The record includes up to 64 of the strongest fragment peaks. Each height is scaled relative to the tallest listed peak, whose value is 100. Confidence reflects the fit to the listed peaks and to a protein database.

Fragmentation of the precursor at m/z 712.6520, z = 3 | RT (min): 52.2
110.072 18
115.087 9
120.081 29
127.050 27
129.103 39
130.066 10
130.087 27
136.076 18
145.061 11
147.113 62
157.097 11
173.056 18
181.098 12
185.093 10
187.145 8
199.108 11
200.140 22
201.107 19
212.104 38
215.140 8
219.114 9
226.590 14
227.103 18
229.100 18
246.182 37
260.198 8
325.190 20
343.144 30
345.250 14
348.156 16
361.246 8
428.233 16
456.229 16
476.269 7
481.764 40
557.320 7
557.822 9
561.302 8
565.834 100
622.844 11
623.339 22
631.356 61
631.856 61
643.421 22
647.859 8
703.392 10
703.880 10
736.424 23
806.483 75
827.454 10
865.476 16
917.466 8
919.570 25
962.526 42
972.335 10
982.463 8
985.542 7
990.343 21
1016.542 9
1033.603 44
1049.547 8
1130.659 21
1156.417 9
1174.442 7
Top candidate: GDDDSFHSEPSPELFDTLK
Est. probability: 0.50
Close rivals: GDDDSFHSEPSPELFDTIK - 0.50
I/L variants: identical fragment masses.
Annotated peaks (first sequence): 147.113 = y1+ | 260.198 = y2+ | 361.246 = y3+ | 476.269 = y4+ | 623.339 = y5+ | 736.424 = y6+ | 865.476 = y7+ | 962.526 = y8+ | 481.764 = y8++ | 1049.547 = y9+ | 982.463 = y17++ | 173.056 = b2+ | 990.343 = b9+ | 1174.442 = b11+ | 129.103 = y1-H2O+ | 130.087 = y1-NH3+ | 972.335 = b9-H2O+ | 1156.417 = b11-H2O+ | 145.061 = a2+ | 110.072 = immonium H | 120.081 = immonium F

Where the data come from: The sample derives from Arabidopsis thaliana. The sample: strain: Col-0; genotype: wild type; treatment: 15N metabolic labelling. Digestion: trypsin. The peptide ions were fragmented by HCD; the mass spectrometer was Orbitrap Exploris 240.